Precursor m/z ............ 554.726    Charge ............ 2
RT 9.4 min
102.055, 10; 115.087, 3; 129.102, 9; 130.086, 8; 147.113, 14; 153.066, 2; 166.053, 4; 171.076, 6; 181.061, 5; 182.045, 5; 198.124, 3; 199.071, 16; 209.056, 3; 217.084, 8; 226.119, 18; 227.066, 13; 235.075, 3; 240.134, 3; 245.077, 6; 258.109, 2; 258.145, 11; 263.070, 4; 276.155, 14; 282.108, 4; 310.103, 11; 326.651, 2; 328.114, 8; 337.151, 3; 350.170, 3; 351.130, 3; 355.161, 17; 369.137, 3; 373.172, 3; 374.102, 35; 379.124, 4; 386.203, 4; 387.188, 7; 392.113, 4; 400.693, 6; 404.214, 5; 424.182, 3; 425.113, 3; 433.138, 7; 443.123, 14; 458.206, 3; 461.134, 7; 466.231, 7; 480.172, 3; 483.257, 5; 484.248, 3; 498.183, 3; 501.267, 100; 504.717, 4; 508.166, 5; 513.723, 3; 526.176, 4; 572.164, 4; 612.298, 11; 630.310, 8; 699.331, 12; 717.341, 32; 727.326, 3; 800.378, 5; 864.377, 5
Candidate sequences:
1. EDM[Oxidation]SEPQEK 99%
PTMs: oxidation on M3
Bond coverage: 7 of 8
Source protein: SPARC-like protein 1 (SPARCL1, Q14515)
Neutral mass: 1107.437 Da
Order taken from the database: E1-D2
Assignments: 147.11 (y1 +K), 276.16 (y2 +E), 404.21 (y3 +Q), 501.27 (y4 +P), 630.31 (y5 +E), 717.34 (y6 +S), 864.38 (y7 +M[Oxidation]), 245.08 (b2 +ED), 392.11 (b3 +M[Oxidation]), 129.10 (y1-H2O), 130.09 (y1-NH3), 258.15 (y2-H2O), 386.20 (y3-H2O), 387.19 (y3-NH3), 483.26 (y4-H2O), 612.30 (y5-H2O), 699.33 (y6-H2O), 350.17 (y6-H2O^2), 800.38 (y7-CH4SO), 424.18 (y7-NH3^2), 227.07 (b2-H2O), 328.11 (b3-CH4SO), 374.10 (b3-H2O), 461.13 (b4-H2O), 102.06 (a1), 217.08 (a2), 198.12 (internal PQ-CO), 226.12 (internal PQ), 235.08 (internal M[Oxidation]S), 258.11 (internal QE), 263.07 (internal DM[Oxidation]), 337.15 (internal EPQ-H2O), 355.16 (internal EPQ)

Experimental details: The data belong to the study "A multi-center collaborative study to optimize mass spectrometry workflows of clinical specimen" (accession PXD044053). The material is from Homo sapiens. Proteins were subjected to digestion with trypsin. Acquired with HCD fragmentation.